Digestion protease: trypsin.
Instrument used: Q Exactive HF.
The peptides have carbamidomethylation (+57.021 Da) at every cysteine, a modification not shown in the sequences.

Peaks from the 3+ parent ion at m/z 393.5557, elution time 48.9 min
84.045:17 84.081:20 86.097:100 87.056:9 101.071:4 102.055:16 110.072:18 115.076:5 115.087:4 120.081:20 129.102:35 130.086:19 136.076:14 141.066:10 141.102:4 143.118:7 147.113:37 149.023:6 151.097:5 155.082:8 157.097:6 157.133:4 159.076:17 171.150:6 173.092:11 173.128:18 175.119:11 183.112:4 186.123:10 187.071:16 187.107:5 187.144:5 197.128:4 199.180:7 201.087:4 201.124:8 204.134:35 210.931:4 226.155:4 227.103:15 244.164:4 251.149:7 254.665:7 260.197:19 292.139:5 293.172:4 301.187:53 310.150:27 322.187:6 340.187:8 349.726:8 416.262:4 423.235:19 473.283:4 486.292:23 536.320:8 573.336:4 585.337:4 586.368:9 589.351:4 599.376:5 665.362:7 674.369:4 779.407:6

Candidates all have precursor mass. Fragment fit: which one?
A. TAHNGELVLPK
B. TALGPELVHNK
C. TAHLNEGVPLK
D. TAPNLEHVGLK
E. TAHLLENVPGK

E, which is TAHLLENVPGK. The b and y ions that match come to 5 for A, 2 for B, 5 for C, 3 for D and 10 for E.

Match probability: 99%
Marked peaks: Imm-E-H2O at 84.05; Imm-K-NH3 at 84.08; Imm-L/I at 86.10; Imm-N at 87.06; Imm-E at 102.06; Imm-H at 110.07; y1-H2O at 129.10; y1-NH3 at 130.09; y1 at 147.11; y3^2 at 151.10; b2-H2O at 155.08; b2 at 173.09; y2-H2O at 186.12; y2-NH3 at 187.11; internal VP at 197.13; y2 at 204.13; internal HL at 251.15; b3-H2O at 292.14; y3 at 301.19; b3 at 310.15; internal AHL at 322.19; b4 at 423.24; b5 at 536.32; b6 at 665.36; b7 at 779.41